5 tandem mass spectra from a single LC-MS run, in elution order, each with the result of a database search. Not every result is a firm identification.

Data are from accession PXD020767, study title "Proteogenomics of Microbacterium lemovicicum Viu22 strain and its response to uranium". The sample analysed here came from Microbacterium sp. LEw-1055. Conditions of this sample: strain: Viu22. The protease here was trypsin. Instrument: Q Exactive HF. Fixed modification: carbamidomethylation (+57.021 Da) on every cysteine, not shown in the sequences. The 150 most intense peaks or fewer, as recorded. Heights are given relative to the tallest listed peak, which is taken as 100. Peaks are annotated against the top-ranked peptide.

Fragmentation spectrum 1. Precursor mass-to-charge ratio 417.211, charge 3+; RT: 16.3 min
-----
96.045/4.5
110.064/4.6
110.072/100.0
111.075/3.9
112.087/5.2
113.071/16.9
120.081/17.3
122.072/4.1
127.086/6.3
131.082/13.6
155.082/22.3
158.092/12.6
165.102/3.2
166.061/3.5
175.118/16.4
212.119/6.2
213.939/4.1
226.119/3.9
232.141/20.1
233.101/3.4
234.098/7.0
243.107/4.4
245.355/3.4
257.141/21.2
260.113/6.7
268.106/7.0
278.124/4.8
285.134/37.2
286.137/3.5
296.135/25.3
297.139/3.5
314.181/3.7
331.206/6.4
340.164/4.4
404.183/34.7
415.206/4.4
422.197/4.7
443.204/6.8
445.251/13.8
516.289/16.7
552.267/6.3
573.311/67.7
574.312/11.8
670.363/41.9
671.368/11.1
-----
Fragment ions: 110.072 = imm(H), 111.075 = imm(H) isotope, 112.087 = imm(R-NH3), 120.081 = imm(F), 127.086 = PG-CO internal, 131.082 = a(2), 155.082 = PG internal, 158.092 = y(1)-NH3, 175.118 = y(1), 226.119 = PGA internal, 232.141 = y(2), 243.107 = GAN internal, 257.141 = HF-CO internal, 278.124 = b(3)-H2O, 285.134 = HF internal, 286.137 = HF internal isotope, 296.135 = b(3), 297.139 = b(3) isotope, 314.181 = y(3)-NH3, 331.206 = y(3), 340.164 = PGAN internal, 415.206 = a(4), 443.204 = b(4), 445.251 = y(4), 516.289 = y(5), 573.311 = y(6), 574.312 = y(6) isotope, 670.363 = y(7), 671.368 = y(7) isotope
Peptide call: GTHFHPGANVGR
How sure: 0.99
Explained intensity: 81%

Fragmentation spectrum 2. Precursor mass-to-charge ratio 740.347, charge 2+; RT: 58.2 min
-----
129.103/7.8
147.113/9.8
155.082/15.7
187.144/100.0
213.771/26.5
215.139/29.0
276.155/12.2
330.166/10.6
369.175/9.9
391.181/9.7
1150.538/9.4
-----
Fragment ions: 129.103 = y(1)-H2O, 147.113 = y(1), 155.082 = PG internal, 187.144 = a(2), 215.139 = b(2), 276.155 = y(2), 330.166 = b(3), 369.175 = DPGV internal, 391.181 = y(3)
Peptide call: TLDPGVDYEVDEK
How sure: 0.90
Explained intensity: 85%

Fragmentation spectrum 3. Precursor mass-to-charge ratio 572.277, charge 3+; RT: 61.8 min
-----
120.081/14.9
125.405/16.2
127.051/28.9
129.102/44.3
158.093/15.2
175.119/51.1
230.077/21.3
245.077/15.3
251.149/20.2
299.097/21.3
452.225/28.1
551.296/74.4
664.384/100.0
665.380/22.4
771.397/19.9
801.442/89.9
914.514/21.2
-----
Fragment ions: 158.093 = y(1)-NH3, 175.119 = y(1), 230.077 = b(3), 245.077 = DE internal, 251.149 = IH internal, 452.225 = y(3), 551.296 = y(4), 664.384 = y(5), 801.442 = y(6), 914.514 = y(7)
Peptide call: GGDNGGVDEIHLVYNR
How sure: 0.90
Explained intensity: 72%

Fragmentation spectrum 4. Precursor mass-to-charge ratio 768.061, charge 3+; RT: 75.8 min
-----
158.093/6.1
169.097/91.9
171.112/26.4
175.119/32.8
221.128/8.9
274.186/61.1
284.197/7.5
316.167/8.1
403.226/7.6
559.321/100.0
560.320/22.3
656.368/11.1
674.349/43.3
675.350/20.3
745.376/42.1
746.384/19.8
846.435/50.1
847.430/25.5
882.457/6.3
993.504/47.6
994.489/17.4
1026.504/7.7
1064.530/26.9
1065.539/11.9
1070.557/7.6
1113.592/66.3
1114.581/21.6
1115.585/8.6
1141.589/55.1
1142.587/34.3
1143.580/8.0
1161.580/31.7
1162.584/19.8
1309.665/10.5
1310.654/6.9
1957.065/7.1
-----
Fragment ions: 158.093 = y(1)-NH3, 169.097 = AP internal, 171.112 = b(2), 175.119 = y(1), 274.186 = y(2), 284.197 = b(3), 316.167 = PAF internal, 403.226 = y(3), 559.321 = y(5), 560.320 = y(5) isotope, 656.368 = b(6), 674.349 = y(6), 675.350 = y(6) isotope, 745.376 = y(7), 746.384 = y(7) isotope, 846.435 = y(8), 882.457 = b(8), 993.504 = y(9), 1064.530 = y(10), 1065.539 = y(10) isotope, 1070.557 = b(10), 1113.592 = a(11), 1114.581 = y(21)-NH3 2+, 1141.589 = b(11), 1142.587 = b(11) isotope, 1161.580 = y(11), 1162.584 = y(11) isotope, 1309.665 = b(13)
Peptide call: GLLESRPETSAPAFTADGVEVR
How sure: 0.99
Explained intensity: 91%

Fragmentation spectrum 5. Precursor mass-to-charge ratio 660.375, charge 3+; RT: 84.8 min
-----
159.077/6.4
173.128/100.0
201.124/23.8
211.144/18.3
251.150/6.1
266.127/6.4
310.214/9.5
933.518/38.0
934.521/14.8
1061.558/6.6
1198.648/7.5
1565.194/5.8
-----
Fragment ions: 159.077 = GT internal, 173.128 = a(2), 201.124 = b(2), 211.144 = PL internal, 251.150 = IH internal, 266.127 = HQ internal, 310.214 = PLV internal, 933.518 = y(8), 934.521 = y(8) isotope, 1061.558 = y(9), 1198.648 = y(10)
Peptide call: SLGTPLVIHQPAYSILNR
How sure: 0.60